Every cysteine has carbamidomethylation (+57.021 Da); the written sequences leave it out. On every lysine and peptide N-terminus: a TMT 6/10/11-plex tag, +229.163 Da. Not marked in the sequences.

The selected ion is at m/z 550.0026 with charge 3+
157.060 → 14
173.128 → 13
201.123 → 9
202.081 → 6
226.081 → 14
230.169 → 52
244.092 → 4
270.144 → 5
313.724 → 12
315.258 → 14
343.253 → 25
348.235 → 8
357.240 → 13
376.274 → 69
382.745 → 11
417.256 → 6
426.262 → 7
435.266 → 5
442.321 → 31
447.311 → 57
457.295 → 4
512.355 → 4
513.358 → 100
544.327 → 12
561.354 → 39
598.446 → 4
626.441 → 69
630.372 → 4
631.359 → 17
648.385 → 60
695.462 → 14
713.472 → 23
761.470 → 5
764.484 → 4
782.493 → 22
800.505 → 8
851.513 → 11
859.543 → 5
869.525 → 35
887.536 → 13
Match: IVALSSSLSNAK (99%)
Molecular formula: C67[13C]8H132N16[15N]2O22; Calculated mass: 1646.9973 Da; Precursor mass error: -6.8 ppm; Protein match: U5 small nuclear ribonucleoprotein 200 kDa helicase (Snrnp200, Q6P4T2); Taxon: Mus musculus; Measured neutral mass: 1646.986 Da
Interpreted peaks:
| m/z | ion |
|---|---|
| 173.128 | LS-28 internal |
| 201.123 | LS internal |
| 202.081 | SN internal |
| 230.169 | whole tag |
| 315.258 | a1 |
| 343.253 | b1 |
| 376.274 | y1 |
| 442.321 | b2 |
| 447.311 | y2 |
| 513.358 | b3 |
| 544.327 | p-17^3 |
| 561.354 | y3 |
| 598.446 | a4 |
| 626.441 | b4 |
| 630.372 | y4-18 |
| 631.359 | y4-17 |
| 648.385 | y4 |
| 695.462 | b5-18 |
| 713.472 | b5 |
| 761.470 | y5 |
| 782.493 | b6-18 |
| 800.505 | b6 |
| 859.543 | a7 |
| 869.525 | b7-18 |
| 887.536 | b7 |

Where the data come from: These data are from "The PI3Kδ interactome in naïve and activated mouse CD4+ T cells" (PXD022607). The material is from Mus musculus. The sample: material: CD4+ T cell blasts; extract: streptavidin affinity purification; mixed: p110δ-AviTag vs control pull-down, unstimulated vs TCR-stimulated. Proteins were subjected to digestion with trypsin. Note that the data were acquired on Q Exactive Plus with HCD fragmentation.